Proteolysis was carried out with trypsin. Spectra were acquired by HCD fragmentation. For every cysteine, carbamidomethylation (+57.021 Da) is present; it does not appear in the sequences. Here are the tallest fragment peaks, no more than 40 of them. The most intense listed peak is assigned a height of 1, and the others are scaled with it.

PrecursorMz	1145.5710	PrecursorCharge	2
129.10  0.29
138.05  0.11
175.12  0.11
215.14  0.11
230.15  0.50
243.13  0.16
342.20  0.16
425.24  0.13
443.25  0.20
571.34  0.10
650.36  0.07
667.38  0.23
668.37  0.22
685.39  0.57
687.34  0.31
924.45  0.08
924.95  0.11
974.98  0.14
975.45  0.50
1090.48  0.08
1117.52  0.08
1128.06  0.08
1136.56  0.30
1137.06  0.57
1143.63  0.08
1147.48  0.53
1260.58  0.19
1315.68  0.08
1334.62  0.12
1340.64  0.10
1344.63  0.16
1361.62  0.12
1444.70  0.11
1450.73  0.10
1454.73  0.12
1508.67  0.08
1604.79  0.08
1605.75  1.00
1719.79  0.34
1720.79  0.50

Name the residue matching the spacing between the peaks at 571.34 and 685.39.
Peak-to-peak difference 114.05; matches asparagine (N), residue mass 114.04.

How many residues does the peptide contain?
21 residues in total.

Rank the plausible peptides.
ELVTKNPFTLGDSSNPGQTER - very high

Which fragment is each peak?
m/z 175.12: y1
m/z 215.14: a2
m/z 230.15: internal TK
m/z 243.13: b2
m/z 342.20: b3
m/z 425.24: b4-18
m/z 443.25: b4
m/z 571.34: b5
m/z 667.38: b6-18
m/z 668.37: b6-17
m/z 685.39: b6
m/z 687.34: y6
m/z 924.45: y17^2
m/z 924.95: y17^2 M+1
m/z 974.98: y18^2
m/z 975.45: y9
m/z 1090.48: y10
m/z 1136.56: precursor-18^2
m/z 1137.06: precursor-17^2
m/z 1143.63: b10
m/z 1147.48: y11
m/z 1260.58: y12
m/z 1315.68: b12
m/z 1361.62: y13
m/z 1508.67: y14
m/z 1605.75: y15
m/z 1719.79: y16
m/z 1720.79: y16 M+1

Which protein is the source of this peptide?
Zinc finger protein ZPR1 (ZPR1, O75312), residues 363 to 383.

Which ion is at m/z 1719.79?
Identity of m/z 1719.79: y16 - the last 16 residues (NPFTLGDSSNPGQTER), charge 1+.